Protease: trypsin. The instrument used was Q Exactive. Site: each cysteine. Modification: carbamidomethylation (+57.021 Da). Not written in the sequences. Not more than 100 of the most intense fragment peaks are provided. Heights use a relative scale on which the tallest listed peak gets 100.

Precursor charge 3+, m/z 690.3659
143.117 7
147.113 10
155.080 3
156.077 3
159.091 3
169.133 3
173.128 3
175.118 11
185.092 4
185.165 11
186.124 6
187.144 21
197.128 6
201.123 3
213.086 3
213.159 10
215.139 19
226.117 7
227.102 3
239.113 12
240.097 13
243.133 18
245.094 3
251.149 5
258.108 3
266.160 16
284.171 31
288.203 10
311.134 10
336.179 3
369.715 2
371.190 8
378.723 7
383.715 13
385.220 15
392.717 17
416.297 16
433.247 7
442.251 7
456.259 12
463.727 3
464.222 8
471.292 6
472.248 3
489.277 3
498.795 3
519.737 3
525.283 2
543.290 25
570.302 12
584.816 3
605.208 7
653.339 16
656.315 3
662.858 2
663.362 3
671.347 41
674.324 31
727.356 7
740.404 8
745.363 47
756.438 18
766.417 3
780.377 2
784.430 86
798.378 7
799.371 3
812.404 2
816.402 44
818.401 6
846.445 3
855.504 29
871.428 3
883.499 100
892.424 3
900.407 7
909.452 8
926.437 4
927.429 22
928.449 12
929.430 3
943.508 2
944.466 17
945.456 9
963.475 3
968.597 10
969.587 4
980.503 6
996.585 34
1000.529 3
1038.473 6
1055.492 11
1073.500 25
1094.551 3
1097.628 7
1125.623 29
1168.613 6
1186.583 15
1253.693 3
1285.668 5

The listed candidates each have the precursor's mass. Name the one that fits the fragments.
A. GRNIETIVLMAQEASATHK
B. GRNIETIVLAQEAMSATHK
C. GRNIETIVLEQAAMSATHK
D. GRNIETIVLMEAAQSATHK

The answer is C. The counts of b and y ions that match are 18 for A, 20 for B, 24 for C and 17 for D.

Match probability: 99%
Assigned peaks: [(147.11, "y1"), (156.08, "b3-NH3^2"), (185.17, "IV-CO internal"), (187.14, "TI-CO internal"), (197.13, "TI-H2O internal"), (213.16, "IV internal"), (215.14, "TI internal"), (239.11, "TH internal"), (240.10, "EQ-H2O internal"), (243.13, "IE internal"), (258.11, "EQ internal"), (266.16, "y2-H2O"), (284.17, "y2"), (336.18, "b6^2"), (371.19, "LEQ internal"), (383.72, "b7-H2O^2"), (385.22, "y3"), (392.72, "b7^2"), (433.25, "b8-H2O^2"), (442.25, "b8^2"), (456.26, "y4"), (463.73, "y9-H2O^2"), (464.22, "y9-NH3^2"), (498.80, "b9^2"), (525.28, "y5-H2O"), (543.29, "y5"), (570.30, "b5"), (653.34, "b6-H2O"), (656.32, "y6-H2O"), (662.86, "b12^2"), (663.36, "b12^2 isotope"), (671.35, "b6"), (674.32, "y6"), (727.36, "y7-H2O"), (745.36, "y7"), (756.44, "a7"), (766.42, "b7-H2O"), (784.43, "b7"), (798.38, "y8-H2O"), (799.37, "y8-NH3"), (816.40, "y8"), (855.50, "a8"), (883.50, "b8"), (926.44, "y9-H2O"), (927.43, "y9-NH3"), (944.47, "y9"), (996.59, "b9"), (1055.49, "y10-H2O"), (1073.50, "y10"), (1097.63, "a10"), (1125.62, "b10"), (1186.58, "y11"), (1253.69, "b11"), (1285.67, "y12")]